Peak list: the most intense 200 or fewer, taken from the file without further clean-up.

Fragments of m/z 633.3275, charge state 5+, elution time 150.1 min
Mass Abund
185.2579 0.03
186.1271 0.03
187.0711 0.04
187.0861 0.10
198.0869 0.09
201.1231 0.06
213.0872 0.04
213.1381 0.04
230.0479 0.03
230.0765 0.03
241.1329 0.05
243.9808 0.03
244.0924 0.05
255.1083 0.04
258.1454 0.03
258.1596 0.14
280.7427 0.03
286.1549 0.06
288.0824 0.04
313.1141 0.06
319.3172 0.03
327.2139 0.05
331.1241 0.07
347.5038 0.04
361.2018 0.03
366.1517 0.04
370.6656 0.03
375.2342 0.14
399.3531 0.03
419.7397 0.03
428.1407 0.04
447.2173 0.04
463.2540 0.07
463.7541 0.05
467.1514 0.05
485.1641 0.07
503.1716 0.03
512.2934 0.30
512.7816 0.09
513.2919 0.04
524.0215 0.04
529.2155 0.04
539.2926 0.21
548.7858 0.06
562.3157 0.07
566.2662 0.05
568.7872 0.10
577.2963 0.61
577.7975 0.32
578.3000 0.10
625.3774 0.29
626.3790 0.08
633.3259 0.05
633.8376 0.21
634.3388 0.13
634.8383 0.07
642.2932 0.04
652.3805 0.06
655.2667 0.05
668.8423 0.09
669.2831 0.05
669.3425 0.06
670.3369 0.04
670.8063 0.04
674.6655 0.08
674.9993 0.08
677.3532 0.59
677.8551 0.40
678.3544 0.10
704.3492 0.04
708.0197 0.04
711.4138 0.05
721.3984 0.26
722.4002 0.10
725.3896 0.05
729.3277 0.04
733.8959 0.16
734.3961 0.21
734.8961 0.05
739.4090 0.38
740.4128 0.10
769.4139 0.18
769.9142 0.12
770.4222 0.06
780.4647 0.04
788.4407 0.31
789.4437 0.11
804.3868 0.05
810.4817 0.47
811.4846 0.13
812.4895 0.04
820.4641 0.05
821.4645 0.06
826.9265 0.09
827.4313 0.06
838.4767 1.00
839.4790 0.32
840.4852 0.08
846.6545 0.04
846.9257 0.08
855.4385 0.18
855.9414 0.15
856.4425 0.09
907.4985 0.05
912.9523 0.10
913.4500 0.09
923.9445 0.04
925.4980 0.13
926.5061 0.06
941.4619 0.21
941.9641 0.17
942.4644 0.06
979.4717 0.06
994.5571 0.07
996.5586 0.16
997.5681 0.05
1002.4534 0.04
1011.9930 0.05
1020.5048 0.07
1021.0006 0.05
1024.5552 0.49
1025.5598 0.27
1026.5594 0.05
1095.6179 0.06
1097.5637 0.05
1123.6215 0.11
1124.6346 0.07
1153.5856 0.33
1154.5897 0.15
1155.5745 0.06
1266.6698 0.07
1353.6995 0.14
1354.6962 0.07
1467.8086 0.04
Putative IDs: {"VARPDLSVWVGTGDGDALSIGGNHYIHTVR": "confident, 99%"}
Molecular formula: C139H216N42O43; Precursor error: +0.1 ppm; Intensity explained: 83%; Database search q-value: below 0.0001; Protein: Alpha oxoglutarate ferredoxin oxidoreductase, beta subunit (CT0162, Q8KG08); Residues: 85-114; Species: Chlorobaculum tepidum
Peak identities: 187.0711 is internal-DA; 201.1231 is internal-LS; 213.0872 is internal-PD; 230.0765 is internal-GDG; 244.0924 is internal-GDA; 258.1454 is internal-VGT; 258.1596 is internal-VW-CO; 286.1549 is internal-VW; 288.0824 is internal-DGD; 327.2139 is b3; 331.1241 is internal-GTGD; 361.2018 is b7-H2O(2+); 366.1517 is internal-GGNH; 375.2342 is y3; 419.7397 is b8(2+); 463.2540 is y7(2+); 463.7541 is y7(2+) iso1; 512.2934 is y4; 512.7816 is b9(2+); 513.2919 is y4 iso1; 539.2926 is b5; 548.7858 is y9(2+); 562.3157 is b10(2+); 568.7872 is y10-NH3(2+); 577.2963 is y10(2+); 577.7975 is y10(2+) iso1; 578.3000 is y10(2+) iso2; 625.3774 is y5; 626.3790 is y5 iso1; 633.3259 is prec(5+); 652.3805 is b6; 668.8423 is y12-NH3(2+); 669.3425 is y12-NH3(2+) iso1; 677.3532 is y12(2+); 677.8551 is y12(2+) iso1; 678.3544 is y12(2+) iso2; 711.4138 is a7; 721.3984 is b7-H2O; 722.4002 is b7-H2O iso1; 725.3896 is y13-NH3(2+); 733.8959 is y13(2+); 734.3961 is y13(2+) iso1; 734.8961 is y13(2+) iso2; 739.4090 is b7; 740.4128 is b7 iso1; 769.4139 is y14(2+); 769.9142 is y14(2+) iso1; 770.4222 is y14(2+) iso2; 788.4407 is y6; 789.4437 is y6 iso1; 804.3868 is b16-H2O(2+); 810.4817 is a8; 811.4846 is a8 iso1; 812.4895 is a8 iso2; 820.4641 is b8-H2O; 826.9265 is y15(2+); 827.4313 is y15(2+) iso1; 838.4767 is b8; 839.4790 is b8 iso1; 840.4852 is b8 iso2; 846.9257 is y16-NH3(2+); 855.4385 is y16(2+); 855.9414 is y16(2+) iso1; 856.4425 is y16(2+) iso2; 912.9523 is y17(2+); 913.4500 is y17(2+) iso1; 925.4980 is y7; 926.5061 is y7 iso1; 941.4619 is y18(2+); 941.9641 is y18(2+) iso1; 942.4644 is y18(2+) iso2; 996.5586 is a9; 997.5681 is a9 iso1; 1011.9930 is y20-NH3(2+); 1020.5048 is y20(2+); 1021.0006 is y20(2+) iso1; 1024.5552 is b9; 1025.5598 is b9 iso1; 1026.5594 is b9 iso2; 1123.6215 is b10; 1124.6346 is b10 iso1; 1153.5856 is y10; 1154.5897 is y10 iso1; 1266.6698 is y11; 1353.6995 is y12; 1354.6962 is y12 iso1

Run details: organism=Chlorobaculum tepidum TLS. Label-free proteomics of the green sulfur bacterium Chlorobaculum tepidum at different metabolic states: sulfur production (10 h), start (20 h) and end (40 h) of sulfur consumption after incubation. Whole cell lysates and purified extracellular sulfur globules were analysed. Recorded for this sample: material: whole cell lysate; time: 20 hours post incubation. Digestion of the proteins employed trypsin. For these spectra the fragmentation method was HCD.